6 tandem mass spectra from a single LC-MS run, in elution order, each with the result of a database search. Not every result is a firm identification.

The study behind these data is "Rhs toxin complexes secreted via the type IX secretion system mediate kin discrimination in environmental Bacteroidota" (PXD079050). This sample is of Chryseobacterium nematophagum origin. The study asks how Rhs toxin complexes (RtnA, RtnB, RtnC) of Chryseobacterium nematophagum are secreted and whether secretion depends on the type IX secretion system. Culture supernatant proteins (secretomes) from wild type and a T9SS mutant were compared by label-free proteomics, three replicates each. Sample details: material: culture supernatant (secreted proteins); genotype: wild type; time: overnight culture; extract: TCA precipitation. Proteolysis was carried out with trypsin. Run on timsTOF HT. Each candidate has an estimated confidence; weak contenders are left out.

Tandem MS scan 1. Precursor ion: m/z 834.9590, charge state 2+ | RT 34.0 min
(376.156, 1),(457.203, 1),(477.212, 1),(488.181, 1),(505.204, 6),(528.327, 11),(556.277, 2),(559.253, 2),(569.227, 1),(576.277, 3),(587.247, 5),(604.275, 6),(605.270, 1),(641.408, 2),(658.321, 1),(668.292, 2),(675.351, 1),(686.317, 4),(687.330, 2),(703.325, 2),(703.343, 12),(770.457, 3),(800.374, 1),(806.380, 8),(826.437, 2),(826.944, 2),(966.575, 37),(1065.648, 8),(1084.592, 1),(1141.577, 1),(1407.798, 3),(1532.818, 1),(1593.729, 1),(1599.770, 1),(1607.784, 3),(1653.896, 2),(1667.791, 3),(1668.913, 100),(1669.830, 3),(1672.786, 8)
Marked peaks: 1668.913 [precursor] | 966.575 [y8] | 703.343 [b6] | 528.327 [y4] | 1065.648 [y9] | 505.204 [b4] | 604.275 [b5] | 587.247 [b5-17] | 686.317 [b6-17] | 1407.798 [y12] | 770.457 [y6] | 576.277 [a5] | 641.408 [y5] | 826.944 [precursor-17(2+) M+1] | 826.437 [precursor-17(2+)] | 457.203 [internal NNEV] | 376.156 [b3] | 675.351 [a6] | 477.212 [a4] | 1141.577 [b10] | 488.181 [b4-17]
Ranking:
1. FNNEVVPVEIPQRK, 99%
Elemental formula: C75H121N21O22

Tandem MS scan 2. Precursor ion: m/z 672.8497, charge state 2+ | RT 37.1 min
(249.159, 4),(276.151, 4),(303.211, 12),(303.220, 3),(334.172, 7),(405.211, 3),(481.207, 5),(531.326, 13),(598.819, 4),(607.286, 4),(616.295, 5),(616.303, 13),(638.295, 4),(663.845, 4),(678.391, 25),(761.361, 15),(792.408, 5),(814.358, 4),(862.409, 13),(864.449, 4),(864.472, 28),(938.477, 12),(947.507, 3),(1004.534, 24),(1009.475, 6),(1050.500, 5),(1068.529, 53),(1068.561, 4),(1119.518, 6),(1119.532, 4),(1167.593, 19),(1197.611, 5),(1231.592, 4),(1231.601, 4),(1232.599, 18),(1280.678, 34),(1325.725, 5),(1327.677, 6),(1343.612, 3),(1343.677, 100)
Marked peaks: 1068.529 [y8] | 864.472 [y6] | 678.391 [y5] | 1004.534 [y8-64] | 1167.593 [y9-64] | 531.326 [y4] | 616.303 [y9(2+)] | 303.211 [y2] | 334.172 [b3] | 1050.500 [y8-18] | 481.207 [b4] | 814.358 [b6] | 249.159 [a2] | 663.845 [precursor-18(2+)] | 607.286 [y9-18(2+)] | 1231.592 [y9] | 947.507 [y7-64]
Ranking:
1. IYGM(ox)WFIDKR, 99%
Elemental formula: C64H93N15O15S

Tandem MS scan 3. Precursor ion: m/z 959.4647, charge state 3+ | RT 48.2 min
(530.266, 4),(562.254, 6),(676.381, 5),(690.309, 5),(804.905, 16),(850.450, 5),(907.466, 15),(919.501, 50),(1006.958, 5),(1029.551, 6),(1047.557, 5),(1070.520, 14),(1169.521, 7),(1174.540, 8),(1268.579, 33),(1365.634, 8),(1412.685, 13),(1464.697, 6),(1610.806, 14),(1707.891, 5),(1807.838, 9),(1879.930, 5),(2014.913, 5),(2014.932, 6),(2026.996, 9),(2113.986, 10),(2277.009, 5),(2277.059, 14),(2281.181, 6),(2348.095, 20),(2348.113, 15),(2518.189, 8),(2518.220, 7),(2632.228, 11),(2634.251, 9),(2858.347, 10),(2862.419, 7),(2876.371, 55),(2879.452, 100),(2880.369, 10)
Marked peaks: 2876.371 [precursor] | 919.501 [y9] | 1268.579 [b12] | 804.905 [y15(2+)] | 1412.685 [y13] | 2026.996 [y19] | 1365.634 [b13] | 1169.521 [b11] | 1464.697 [b14] | 562.254 [internal PVSYD] | 1029.551 [y10-18] | 1707.891 [y16] | 690.309 [internal PVSYDQ] | 1047.557 [y10] | 1879.930 [y18]
Ranking:
1. IATNTAYDFGDVPVSYDQPTGALYAAR, 45%
2. LATNTAYDFGDVPVSYDQPTGALYAAR, 45%
The I/L forms fit the peaks equally well.
Probably co-isolated: MLNGLAYVSYHTNDNLYGSSPYGALR (3+), giving 676.381 [y6] | 907.466 [y9] | 2014.932 [y18] | 2113.986 [y19] | 2277.059 [y20] | 2348.095 [y21] | 2518.189 [y23]

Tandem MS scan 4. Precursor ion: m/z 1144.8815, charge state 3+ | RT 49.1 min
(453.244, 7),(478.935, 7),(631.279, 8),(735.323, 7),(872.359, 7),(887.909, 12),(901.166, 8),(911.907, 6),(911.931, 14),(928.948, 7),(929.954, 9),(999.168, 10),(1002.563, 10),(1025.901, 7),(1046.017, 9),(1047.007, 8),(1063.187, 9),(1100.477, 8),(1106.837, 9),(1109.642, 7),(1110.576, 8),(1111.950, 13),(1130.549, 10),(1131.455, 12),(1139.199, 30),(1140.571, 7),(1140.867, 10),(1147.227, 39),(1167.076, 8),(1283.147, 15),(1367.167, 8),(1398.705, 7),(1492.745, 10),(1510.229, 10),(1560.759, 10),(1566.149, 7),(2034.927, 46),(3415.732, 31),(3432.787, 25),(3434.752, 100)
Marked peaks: 2034.927 [b18] | 1139.199 [precursor-17(3+)] | 911.931 [b16(2+)] | 1046.017 [y17(2+)] | 1063.187 [y27(3+)] | 1167.076 [y19(2+)] | 1100.477 [b10] | 872.359 [b8] | 928.948 [y15(2+)] | 735.323 [b7] | 1398.705 [y11]
Ranking:
1. NMGFEGVHLDIEPHVFPDYKDNVELYAQR, 90%
Elemental formula: C155H226N40O47S

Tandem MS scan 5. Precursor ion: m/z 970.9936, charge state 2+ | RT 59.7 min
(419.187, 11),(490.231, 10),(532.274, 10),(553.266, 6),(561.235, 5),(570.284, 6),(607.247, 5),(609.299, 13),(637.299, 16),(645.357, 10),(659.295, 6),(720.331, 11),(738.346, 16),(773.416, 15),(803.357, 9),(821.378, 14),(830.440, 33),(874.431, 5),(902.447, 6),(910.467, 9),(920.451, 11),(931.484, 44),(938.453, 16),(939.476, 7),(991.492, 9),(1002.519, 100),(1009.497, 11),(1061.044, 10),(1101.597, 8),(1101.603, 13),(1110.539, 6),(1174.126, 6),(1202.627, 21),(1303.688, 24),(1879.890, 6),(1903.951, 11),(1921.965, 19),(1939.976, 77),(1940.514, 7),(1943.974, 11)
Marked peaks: nothing assigned
Ranking: unassigned
Seems to contain ions of: FLNDFTTVATGGAILDER (2+), giving 419.187 [y3] | 490.231 [b4] | 532.274 [y4] | 637.299 [b5] | 645.357 [y5] | 738.346 [b6] | 773.416 [y7] | 830.440 [y8] | 931.484 [y9] | 1002.519 [y10] | 1009.497 [b9] | 1101.597 [y11] | 1303.688 [y13]

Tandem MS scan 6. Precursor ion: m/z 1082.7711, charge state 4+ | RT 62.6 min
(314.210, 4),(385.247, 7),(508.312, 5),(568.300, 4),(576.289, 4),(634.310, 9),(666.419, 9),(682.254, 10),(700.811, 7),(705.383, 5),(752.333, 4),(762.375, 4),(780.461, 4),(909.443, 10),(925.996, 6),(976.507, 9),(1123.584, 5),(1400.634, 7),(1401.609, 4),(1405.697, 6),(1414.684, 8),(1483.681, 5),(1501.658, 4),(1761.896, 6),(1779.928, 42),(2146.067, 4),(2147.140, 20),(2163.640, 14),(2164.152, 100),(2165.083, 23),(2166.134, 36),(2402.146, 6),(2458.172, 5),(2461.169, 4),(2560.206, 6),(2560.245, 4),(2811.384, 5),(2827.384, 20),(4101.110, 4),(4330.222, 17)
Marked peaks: 2827.384 [y26] | 682.254 [b6] | 909.443 [y8] | 634.310 [y6] | 1400.634 [b13] | 2402.146 [y21] | 1405.697 [y26-17(2+)] | 1123.584 [y10] | 1483.681 [b14-18] | 2560.245 [y23] | 1501.658 [b14] | 762.375 [y7]
Ranking:
1. M(ox)DFSNASLGYLNATPAVTGPVDLNFTNTNYTIFQGTNNTK, 60%
2. something else, 40%
Probably co-isolated: LVTAPLANGTFNTQDLTLFK (2+), giving 314.210 [b3] | 385.247 [b4] | 508.312 [y4] | 666.419 [b7] | 780.461 [b8] | 1779.928 [y16]